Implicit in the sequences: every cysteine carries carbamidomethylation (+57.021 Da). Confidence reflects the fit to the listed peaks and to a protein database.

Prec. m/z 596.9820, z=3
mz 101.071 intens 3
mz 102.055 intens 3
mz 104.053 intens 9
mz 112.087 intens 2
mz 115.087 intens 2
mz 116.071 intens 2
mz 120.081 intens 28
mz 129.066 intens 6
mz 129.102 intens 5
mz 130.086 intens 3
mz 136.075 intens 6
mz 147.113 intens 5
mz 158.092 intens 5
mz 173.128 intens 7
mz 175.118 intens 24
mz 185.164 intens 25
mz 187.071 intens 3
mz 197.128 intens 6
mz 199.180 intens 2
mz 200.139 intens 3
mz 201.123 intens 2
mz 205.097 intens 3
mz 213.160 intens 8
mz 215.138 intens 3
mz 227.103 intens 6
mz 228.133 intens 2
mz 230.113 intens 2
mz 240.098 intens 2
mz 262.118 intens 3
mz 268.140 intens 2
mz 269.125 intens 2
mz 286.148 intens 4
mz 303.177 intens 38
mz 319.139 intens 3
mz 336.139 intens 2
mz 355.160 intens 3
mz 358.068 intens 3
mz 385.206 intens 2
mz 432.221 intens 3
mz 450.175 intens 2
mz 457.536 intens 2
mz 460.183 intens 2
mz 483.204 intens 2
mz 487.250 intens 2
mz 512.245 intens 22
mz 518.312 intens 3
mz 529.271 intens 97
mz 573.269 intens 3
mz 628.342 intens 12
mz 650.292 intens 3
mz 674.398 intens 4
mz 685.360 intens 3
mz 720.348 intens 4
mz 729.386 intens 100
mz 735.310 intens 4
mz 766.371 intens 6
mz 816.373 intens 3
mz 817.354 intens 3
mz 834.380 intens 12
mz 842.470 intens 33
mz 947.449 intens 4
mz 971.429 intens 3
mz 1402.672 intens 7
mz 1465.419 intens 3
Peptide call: VLGDMGFNILTVPEQR
Conf.: 50%
Not ruled out: VLGDMGFNIITVPEQR [50%]
I/L variants: identical fragment masses.
Neutral mass: 1787.924 Da
Fragment annotation, assuming the first: 175.118 -> y1, 303.177 -> y2, 432.221 -> y3, 529.271 -> y4, 628.342 -> y5, 729.386 -> y6, 842.470 -> y7, 213.160 -> b2, 385.206 -> b4, 573.269 -> b6, 834.380 -> b8, 158.092 -> y1-NH3, 286.148 -> y2-NH3, 512.245 -> y4-NH3, 816.373 -> b8-H2O, 817.354 -> b8-NH3, 185.164 -> a2, 173.128 -> internal TV-CO, 197.128 -> internal VP, 200.139 -> internal NI-CO, 201.123 -> internal TV, 205.097 -> internal GF, 215.138 -> internal LT, 227.103 -> internal PE, 228.133 -> internal NI, 262.118 -> internal FN, 319.139 -> internal GFN, 336.139 -> internal MGF, 355.160 -> internal PEQ, 450.175 -> internal MGFN, 101.071 -> Q immonium, 102.055 -> E immonium, 104.053 -> M immonium, 112.087 -> R-NH3 immonium, 120.081 -> F immonium

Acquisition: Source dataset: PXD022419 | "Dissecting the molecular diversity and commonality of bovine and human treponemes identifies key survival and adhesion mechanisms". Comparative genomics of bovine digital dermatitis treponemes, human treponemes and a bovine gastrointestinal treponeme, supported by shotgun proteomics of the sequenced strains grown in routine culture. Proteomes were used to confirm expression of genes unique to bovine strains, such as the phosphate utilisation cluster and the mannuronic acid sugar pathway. Recorded for this sample: material: cell pellet. Digestion: trypsin. The peptides were measured on Q Exactive.